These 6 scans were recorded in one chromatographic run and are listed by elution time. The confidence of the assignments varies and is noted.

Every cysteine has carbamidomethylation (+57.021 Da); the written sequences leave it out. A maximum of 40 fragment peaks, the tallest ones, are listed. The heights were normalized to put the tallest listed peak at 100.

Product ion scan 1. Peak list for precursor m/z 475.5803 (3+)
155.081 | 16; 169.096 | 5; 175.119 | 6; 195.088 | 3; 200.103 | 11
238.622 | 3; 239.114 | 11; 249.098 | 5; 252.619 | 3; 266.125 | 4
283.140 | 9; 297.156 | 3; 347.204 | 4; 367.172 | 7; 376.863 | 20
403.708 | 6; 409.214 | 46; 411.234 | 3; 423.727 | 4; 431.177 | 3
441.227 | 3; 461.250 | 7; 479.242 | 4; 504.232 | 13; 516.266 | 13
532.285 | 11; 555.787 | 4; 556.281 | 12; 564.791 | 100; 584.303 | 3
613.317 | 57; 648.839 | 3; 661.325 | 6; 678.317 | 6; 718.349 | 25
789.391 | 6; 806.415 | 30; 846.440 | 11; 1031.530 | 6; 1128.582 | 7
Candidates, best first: {"GAAPPGQKGQ[Deamidated]ANATR": 0.98}
Elemental formula: C58H97N21O21; Intensity explained: 75%; Cleavages seen: 11 of 14; Organism: Homo sapiens; Order not shown by the fragments: G1-A2, G6-Q7, A13-T14
Annotation: 564.791 [y11^2]; 613.317 [y12^2]; 409.214 [y12^3]; 718.349 [y7]; 155.081 [internal PG]; 516.266 [y10^2]; 556.281 [y11-NH3^2]; 846.440 [y8]; 200.103 [b3]; 532.285 [y5]; 283.140 [internal PGQ]; 461.250 [y4]; 1128.582 [y11]; 661.325 [y6]; 1031.530 [y10]; 175.119 [y1]; 169.096 [internal AP]; 555.787 [y11-H2O^2]; 347.204 [y3]; 479.242 [y9-NH3^2]; 423.727 [y8^2]; 411.234 [internal PGQK]; 648.839 [y13^2]; 297.156 [b4]

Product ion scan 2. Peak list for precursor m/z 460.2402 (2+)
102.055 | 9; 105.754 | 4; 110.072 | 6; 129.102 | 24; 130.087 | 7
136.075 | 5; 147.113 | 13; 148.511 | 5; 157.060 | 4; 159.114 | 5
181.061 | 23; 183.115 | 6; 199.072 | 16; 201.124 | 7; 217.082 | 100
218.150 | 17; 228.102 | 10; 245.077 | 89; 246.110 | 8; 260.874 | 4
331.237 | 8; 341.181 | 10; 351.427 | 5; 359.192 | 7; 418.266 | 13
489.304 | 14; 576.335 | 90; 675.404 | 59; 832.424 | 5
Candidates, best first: {"DEVSASLAK": 0.99}
Elemental formula: C38H66N10O16; Intensity explained: 81%; Cleavages seen: 7 of 8; Organism: Homo sapiens; Order not shown by the fragments: D1-E2
Annotation: 217.082 [a2]; 576.335 [y6]; 245.077 [b2]; 675.404 [y7]; 129.102 [y1-H2O]; 218.150 [y2]; 489.304 [y5]; 147.113 [y1]; 418.266 [y4]; 102.055 [immonium E]; 246.110 [internal SAS]; 331.237 [y3]; 201.124 [y2-NH3]; 130.087 [y1-NH3]; 359.192 [internal SASL]

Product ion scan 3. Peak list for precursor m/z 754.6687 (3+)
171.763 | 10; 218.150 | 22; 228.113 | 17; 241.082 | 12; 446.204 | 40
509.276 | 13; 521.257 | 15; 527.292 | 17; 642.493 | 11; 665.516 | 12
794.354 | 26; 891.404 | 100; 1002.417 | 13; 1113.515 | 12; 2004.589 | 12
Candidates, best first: {"SPLQTPTEDGSEEPGSETSDAK": 0.90}
Elemental formula: C91H144N24O43; Intensity explained: 74%; Cleavages seen: 6 of 21; Organism: Homo sapiens; Order not shown by the fragments: S1-T5, P6-S11, G15-E17, T18-D20, A21-K22
Annotation: 891.404 [y9]; 446.204 [y9^2]; 794.354 [y8]; 218.150 [y2]; 527.292 [b5]; 521.257 [y5]; 509.276 [b5-H2O]; 1113.515 [b11]

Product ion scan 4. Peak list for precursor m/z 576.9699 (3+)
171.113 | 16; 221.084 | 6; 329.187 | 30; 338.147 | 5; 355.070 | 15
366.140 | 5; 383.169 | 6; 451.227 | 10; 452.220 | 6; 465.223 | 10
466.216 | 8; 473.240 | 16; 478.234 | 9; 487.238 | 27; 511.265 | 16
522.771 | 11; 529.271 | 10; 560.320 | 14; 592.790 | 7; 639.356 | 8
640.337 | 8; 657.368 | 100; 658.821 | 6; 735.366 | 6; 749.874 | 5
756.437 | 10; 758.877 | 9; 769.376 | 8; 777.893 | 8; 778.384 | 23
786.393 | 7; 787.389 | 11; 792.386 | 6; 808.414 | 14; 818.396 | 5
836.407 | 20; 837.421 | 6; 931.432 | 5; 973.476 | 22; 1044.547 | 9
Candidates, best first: {"IGSLDNITHVPGGGNKK, carrying a sodium ion in place of a proton (+21.982 Da) at an undetermined site": 0.40}
Annotation: 657.368 [y7]; 329.187 [y7^2]; 487.238 [b9^2]; 973.476 [b9]; 836.407 [b8]; 511.265 [internal PGGGNK]; 171.113 [b2]; 808.414 [y16^2]; 560.320 [y6]; 756.437 [y8]; 478.234 [b9-H2O^2]; 640.337 [y7-NH3]; 383.169 [internal PGGGN]; 735.366 [b7]; 818.396 [b8-H2O]

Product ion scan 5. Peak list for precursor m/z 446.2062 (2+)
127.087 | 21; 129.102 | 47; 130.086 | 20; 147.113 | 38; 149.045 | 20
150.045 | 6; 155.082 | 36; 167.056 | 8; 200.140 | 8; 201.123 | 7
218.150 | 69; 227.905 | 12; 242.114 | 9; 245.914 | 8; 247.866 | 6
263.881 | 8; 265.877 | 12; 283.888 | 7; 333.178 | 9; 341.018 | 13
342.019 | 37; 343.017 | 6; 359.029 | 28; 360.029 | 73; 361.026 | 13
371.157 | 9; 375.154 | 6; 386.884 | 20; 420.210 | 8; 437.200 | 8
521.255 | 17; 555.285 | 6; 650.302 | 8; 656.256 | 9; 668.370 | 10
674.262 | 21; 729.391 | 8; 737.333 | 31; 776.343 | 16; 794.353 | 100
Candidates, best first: {"PGSETSDAK": 0.99}
Elemental formula: C35H58N10O17; Intensity explained: 62%; Cleavages seen: 8 of 8; Organism: Homo sapiens; Order not shown by the fragments: none
Annotation: 794.353 [y8]; 218.150 [y2]; 129.102 [y1-H2O]; 147.113 [y1]; 155.082 [b2]; 737.333 [y7]; 674.262 [b7]; 127.087 [a2]; 130.086 [y1-NH3]; 521.255 [y5]; 776.343 [y8-H2O]; 371.157 [b4]; 656.256 [b7-H2O]; 333.178 [y3]; 242.114 [b3]; 420.210 [y4]; 650.302 [y6]; 200.140 [y2-H2O]; 437.200 [precursor-H2O^2]; 201.123 [y2-NH3]; 375.154 [internal GSET]

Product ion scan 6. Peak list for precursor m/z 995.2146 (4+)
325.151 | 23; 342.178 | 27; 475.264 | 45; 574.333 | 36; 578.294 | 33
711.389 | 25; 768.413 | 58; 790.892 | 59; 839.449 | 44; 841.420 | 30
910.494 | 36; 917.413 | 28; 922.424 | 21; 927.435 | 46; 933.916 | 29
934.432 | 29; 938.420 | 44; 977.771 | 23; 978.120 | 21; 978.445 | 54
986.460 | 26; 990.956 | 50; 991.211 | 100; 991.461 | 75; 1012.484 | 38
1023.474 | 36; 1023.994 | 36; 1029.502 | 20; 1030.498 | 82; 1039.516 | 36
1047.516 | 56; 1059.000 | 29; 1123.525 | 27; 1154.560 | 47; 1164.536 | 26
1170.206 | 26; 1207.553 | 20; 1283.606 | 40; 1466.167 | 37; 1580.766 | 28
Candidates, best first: {"QAAAQPHTEIPEGTTAEEAGIGDTPSLEDEAAGHVTQAR + a sodium ion in place of a proton (+21.982 Da) (site open)": 0.90}
Organism: Homo sapiens
Annotation: 991.211 [precursor-NH3^4 iso1]; 1030.498 [b10-NH3]; 991.461 [precursor-NH3^4 iso2]; 790.892 [y15^2]; 768.413 [y7]; 1047.516 [b10]; 990.956 [precursor-NH3^4]; 1154.560 [y11]; 475.264 [y4]; 839.449 [y8]; 938.420 [y18^2]; 1283.606 [y12]; 1466.167 [y29^2]; 1023.474 [y20^2]; 574.333 [y5]; 1039.516 [y10]; 910.494 [y9]; 578.294 [internal PHTEI]; 841.420 [y16^2]; 1059.000 [y21^2]; 934.432 [b9]; 1580.766 [y15]; 917.413 [b9-NH3]; 342.178 [b4]; 1123.525 [y22^2]; 986.460 [b20-H2O^2]; 1170.206 [y34^3]; 711.389 [y6]; 325.151 [b4-NH3]; 977.771 [y29^3]; 922.424 [b18-H2O^2]; 1029.502 [b10-H2O]

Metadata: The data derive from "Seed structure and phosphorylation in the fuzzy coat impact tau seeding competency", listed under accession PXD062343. Biological source: Homo sapiens. The study asks how tau filament core structure and phosphorylation of the disordered fuzzy coat affect tau seeding in primary neurons and mice. For the proteomics part, tau was phosphorylated in vitro with single kinases (CK1 delta, GSK3 beta, SAPK4) or a combination of all three. Excised gel bands were analysed by LC-MS/MS to map phosphorylation sites against untreated tau, with one run per treatment. Experimental condition: treatment: CK1 delta kinase. Enzymatic digestion was performed using trypsin. The instrument was Orbitrap Exploris 480, and the fragmentation method was HCD.